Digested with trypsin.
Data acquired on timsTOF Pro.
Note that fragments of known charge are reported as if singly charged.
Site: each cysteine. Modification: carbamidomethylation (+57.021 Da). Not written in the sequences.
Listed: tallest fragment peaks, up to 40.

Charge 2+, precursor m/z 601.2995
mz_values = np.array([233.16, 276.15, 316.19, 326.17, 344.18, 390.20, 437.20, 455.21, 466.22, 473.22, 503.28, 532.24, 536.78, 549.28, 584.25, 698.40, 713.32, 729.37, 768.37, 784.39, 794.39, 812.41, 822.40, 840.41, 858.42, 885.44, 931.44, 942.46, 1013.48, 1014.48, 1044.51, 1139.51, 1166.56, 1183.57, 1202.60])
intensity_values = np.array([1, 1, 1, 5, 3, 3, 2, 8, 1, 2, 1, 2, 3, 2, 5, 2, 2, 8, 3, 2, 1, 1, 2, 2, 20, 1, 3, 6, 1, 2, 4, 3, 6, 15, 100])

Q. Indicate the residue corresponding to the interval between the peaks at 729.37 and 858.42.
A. The spacing of 129.05 matches glutamate (E), whose residue mass is 129.04.

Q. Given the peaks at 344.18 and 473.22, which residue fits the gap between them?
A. With a residue mass of 129.04, glutamate (E) matches the gap of 129.04.

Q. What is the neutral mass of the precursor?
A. 1200.584 Da, i.e. (m/z − 1.00728) × 2.

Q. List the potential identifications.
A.
1. EK(+86.04)EEPLNEK, 0.90

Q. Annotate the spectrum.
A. y2 276.15, a2 316.19, b2-H2O 326.17, b2 344.18, y3 390.20, b3-H2O 455.21, b3 473.22, y4 503.28, y8++ 536.78, b4-H2O 584.25, y6 729.37, b6-H2O 794.39, y7-H2O 840.41, y7 858.42

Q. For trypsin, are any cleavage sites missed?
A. No missed cleavages.

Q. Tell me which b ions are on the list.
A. b2 and b3.

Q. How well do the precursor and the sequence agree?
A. Error in ppm: -2.5 (calculated m/z 601.3010).

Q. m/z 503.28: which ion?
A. The peak at m/z 503.28 is assigned to y4, which represents the last 4 residues (LNEK), charge 1+.